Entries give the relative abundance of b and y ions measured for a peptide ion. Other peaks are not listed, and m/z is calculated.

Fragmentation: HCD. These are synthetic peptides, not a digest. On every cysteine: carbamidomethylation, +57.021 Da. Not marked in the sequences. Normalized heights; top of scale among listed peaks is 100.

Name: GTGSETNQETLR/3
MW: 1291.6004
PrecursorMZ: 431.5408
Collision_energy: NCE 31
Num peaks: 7
159.0764 52 b2
175.1190 100 y1
288.2030 53 y2
389.2507 76 y3
431.2249 31 y7++
518.2933 80 y4
646.3519 31 y5

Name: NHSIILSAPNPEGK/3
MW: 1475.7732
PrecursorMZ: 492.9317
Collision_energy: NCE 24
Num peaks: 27
147.1128 1 y1
204.1343 5 y2
215.6185 1 y4++
252.1091 5 b2
283.1583 1 b5++
321.1663 58 y6++
333.1768 1 y3
339.1411 4 b3
339.7003 3 b6++
356.6848 7 y7++
383.2163 5 b7++
400.2009 1 y8++
418.7349 1 b8++
430.2296 27 y4
452.2252 18 b4
456.7429 1 y9++
544.2725 7 y5
565.3093 50 b5
637.3304 1 b12++
641.3253 100 y6
678.3933 13 b6
712.3624 10 y7
765.4254 8 b7
799.3945 29 y8
836.4625 5 b8
912.4785 4 y9
1047.5582 1 b10

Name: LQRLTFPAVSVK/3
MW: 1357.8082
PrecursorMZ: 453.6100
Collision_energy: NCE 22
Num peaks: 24
147.1128 3 y1
242.1499 1 b2
246.1812 6 y2
256.1712 1 b4++
300.6894 97 y6++
306.6950 8 b5++
333.2133 3 y3
374.2236 9 y7++
380.2292 14 b6++
398.2510 2 b3
428.7556 3 b7++
432.2816 9 y4
464.2742 2 b8++
481.2895 2 y9++
503.3188 15 y5
511.3351 2 b4
559.3400 11 y10++
600.3715 100 y6
612.3828 26 b5
623.3693 18 y11++
747.4399 8 y7
759.4512 50 b6
848.4876 2 y8
927.5411 1 b8

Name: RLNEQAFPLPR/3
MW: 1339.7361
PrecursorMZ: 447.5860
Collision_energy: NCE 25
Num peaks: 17
175.1190 1 y1
241.6579 14 y4++
257.1426 2 b4++
270.1924 1 b2
272.1717 6 y2
315.1921 5 y5++
321.1719 12 b5++
356.6905 8 b6++
384.2354 3 b3
385.2558 3 y3
482.3085 100 y4
513.2780 7 b4
629.3770 13 y5
641.3365 20 b5
700.4141 7 y6
712.3737 56 b6
859.4421 6 b7

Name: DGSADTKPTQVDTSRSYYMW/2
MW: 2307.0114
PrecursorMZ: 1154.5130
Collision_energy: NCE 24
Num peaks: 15
446.1518 9 b5
547.1995 27 b6
675.2944 20 b7
881.4169 19 y14++
905.4161 12 b17++
931.9407 100 y15++
986.9478 35 b18++
989.4542 11 y16++
1024.9728 8 y17++
1052.4680 35 b19++
1093.4772 19 y8
1096.9995 77 y19++
1208.5040 8 y9
1307.5725 8 y10
1633.7316 12 y13

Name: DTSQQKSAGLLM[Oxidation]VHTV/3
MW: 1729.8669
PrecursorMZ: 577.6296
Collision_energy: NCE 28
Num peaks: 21
110.0706 17 imm(H)
118.0863 55 y1
217.0819 49 b2
219.1339 87 y2
228.1343 9 y4++
356.1928 26 y3
358.1940 35 y6++
414.7360 10 y7++
455.2613 27 y4
508.7540 11 b10++
602.2966 63 y5
650.3581 11 y12++
714.3874 9 y13++
715.3807 84 y6
757.9034 100 y14++
807.4012 30 b15++
828.4648 19 y7
885.4863 31 y8
903.4166 33 b9
1016.5007 22 b10
1043.5554 10 y10

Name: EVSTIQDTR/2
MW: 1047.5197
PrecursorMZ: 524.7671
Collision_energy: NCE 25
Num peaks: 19
175.1190 2 y1
229.1183 24 b2
260.1297 1 y4++
276.1666 25 y2
316.1503 3 b3
316.6718 7 y5++
367.1956 6 y6++
391.1936 23 y3
410.7116 15 y7++
417.1980 2 b4
460.2458 2 y8++
519.2521 86 y4
530.2820 2 b5
632.3362 43 y5
658.3406 1 b6
733.3839 22 y6
773.3676 1 b7
820.4159 100 y7
919.4843 1 y8

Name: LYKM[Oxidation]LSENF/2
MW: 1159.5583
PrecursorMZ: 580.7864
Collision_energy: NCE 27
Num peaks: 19
166.0863 58 y1
277.1547 35 b2
280.1292 67 y2
376.7042 2 b6++
405.2496 9 b3
409.1718 7 y3
441.2255 11 b7++
496.2038 13 y4
498.2469 37 b8++
524.2444 4 y8++
552.2850 16 b4
609.2878 3 y5
665.3691 48 b5
752.4011 18 b6
756.3232 5 y6
881.4437 45 b7
884.4182 100 y7
995.4866 29 b8
1047.4816 34 y8

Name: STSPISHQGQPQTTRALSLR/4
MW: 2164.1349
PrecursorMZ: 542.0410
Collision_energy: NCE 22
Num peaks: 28
175.1190 1 y1
189.0870 24 b2
276.1190 2 b3
355.6770 1 b7++
373.1718 1 b4
381.5595 5 y10+++
408.7561 1 y7++
419.7063 1 b8++
424.2457 1 y11+++
459.2800 1 y8++
485.9391 1 y13+++
486.2558 3 b5
512.2463 2 b10++
531.6254 1 y14+++
536.2692 1 b15+++
560.6360 5 y15+++
571.8356 16 y10++
598.3307 6 y16+++
630.6816 64 y17+++
635.8649 1 y11++
659.6923 100 y18+++
664.3757 3 y12++
693.3749 4 y19+++
728.4050 1 y13++
796.9344 1 y14++
840.4504 1 y15++
896.9925 1 y16++
1023.4854 1 b10

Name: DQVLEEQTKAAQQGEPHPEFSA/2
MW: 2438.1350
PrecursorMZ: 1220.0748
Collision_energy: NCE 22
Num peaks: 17
343.1612 13 b3
456.2453 15 b4
550.2507 65 y5
784.3624 100 y7
943.4367 14 b8
945.4531 59 b17++
970.4265 12 y9
993.9794 13 b18++
1048.9978 19 y19++
1058.5007 37 b19++
1071.5317 15 b9
1098.5320 18 y20++
1132.0349 32 b20++
1162.5613 77 y21++
1175.5509 46 b21++
1297.5808 19 y12
1368.6179 20 y13

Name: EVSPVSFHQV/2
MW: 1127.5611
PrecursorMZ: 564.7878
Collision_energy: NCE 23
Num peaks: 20
118.0863 1 y1
229.1183 29 b2
246.1448 3 y2
316.1503 16 b3
358.6899 2 y6++
383.2037 9 y3
407.2163 100 y7++
413.2031 2 b4
442.2191 4 b8++
450.7323 79 y8++
506.2484 1 b9++
512.2715 2 b5
530.2722 14 y4
599.3035 3 b6
617.3042 68 y5
716.3726 12 y6
813.4254 71 y7
883.4308 2 b8
900.4574 71 y8
999.5258 1 y9

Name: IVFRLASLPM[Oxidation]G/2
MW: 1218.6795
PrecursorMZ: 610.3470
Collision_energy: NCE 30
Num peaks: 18
213.1598 3 b2
223.0747 9 y2
320.1275 100 y3
350.7289 1 b6++
394.2449 1 b7++
433.2115 3 y4
450.7869 1 b8++
499.3133 2 b9++
516.3293 2 b4
520.2436 1 y5
591.2807 1 y6
629.4133 1 b5
700.4504 6 b6
787.4825 11 b7
860.4658 1 y8
900.5665 61 b8
1007.5342 5 y9
1106.6027 1 y10